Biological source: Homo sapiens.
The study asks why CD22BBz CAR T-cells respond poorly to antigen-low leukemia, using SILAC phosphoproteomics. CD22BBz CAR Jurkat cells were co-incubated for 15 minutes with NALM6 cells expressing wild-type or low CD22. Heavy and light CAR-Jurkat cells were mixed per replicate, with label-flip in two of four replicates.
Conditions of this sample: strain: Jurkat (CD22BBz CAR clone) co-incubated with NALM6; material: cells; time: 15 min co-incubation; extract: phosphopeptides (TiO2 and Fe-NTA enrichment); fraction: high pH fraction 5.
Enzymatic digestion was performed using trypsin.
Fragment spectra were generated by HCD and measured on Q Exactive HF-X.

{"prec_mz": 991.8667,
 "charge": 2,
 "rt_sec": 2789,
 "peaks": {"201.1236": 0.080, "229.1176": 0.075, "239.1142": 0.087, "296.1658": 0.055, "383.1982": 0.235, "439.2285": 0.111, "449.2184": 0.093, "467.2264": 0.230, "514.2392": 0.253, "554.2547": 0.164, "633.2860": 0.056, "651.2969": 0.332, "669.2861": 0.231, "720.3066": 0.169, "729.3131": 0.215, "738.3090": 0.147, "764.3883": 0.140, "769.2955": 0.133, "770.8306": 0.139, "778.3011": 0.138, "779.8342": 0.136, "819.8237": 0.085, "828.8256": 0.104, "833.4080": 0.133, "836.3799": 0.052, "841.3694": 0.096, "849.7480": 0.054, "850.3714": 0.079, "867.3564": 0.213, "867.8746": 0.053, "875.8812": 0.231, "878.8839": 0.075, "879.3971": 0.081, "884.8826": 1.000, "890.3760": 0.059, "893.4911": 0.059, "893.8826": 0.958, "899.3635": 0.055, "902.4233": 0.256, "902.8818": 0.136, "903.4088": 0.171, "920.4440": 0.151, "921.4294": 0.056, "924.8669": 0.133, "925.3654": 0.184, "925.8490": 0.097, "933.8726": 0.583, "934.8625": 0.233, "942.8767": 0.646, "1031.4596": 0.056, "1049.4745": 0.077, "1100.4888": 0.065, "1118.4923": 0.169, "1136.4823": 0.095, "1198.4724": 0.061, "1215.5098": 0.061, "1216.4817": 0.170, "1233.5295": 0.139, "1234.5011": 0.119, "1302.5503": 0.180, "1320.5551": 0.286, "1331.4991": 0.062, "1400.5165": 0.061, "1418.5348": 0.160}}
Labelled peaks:
296.17  y2+ +DR(+6)
383.20  y3+ +S
514.24  y4+ +M
651.30  y5+ +H
764.39  y6+ +L
229.12  b2+ +DL
467.23  b4+ +TH
554.25  b5+ +S
669.29  b6+ +D
633.29  y5-H2O+
833.41  y7-H3PO4+
920.44  y8-H3PO4+
1049.47  y9-H3PO4+
1216.48  y10-H3PO4+
1331.50  y11-H3PO4+
1418.53  y12-H3PO4+
778.30  y13-H3PO4++
828.83  y14-H3PO4++
925.37  y15-H2O++
925.85  y15-NH3++
449.22  b4-H2O+
738.31  b7-H3PO4+
867.36  b8-H3PO4+
201.12  a2+
439.23  a4+
942.88  parent-H3PO4++
Proposed sequence: DLTHSDS(ph)ESS(ph)LHMSDR(+6), probability 0.90 or DLTHSDS(ph)ES(ph)SLHMSDR(+6), probability 0.10
The fragments leave the site open.
Molecular formula: C65[13C]6H115N23O37P2S; Calculated monoisotopic mass: 1981.7221 Da; Precursor error: -1.7 ppm; Explained intensity: 39%; Cleavages seen: 9 of 15; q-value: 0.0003; Organism: Homo sapiens; Residues the ladder does not order: D1-L2, T3-H4, S7-S10, D15-R16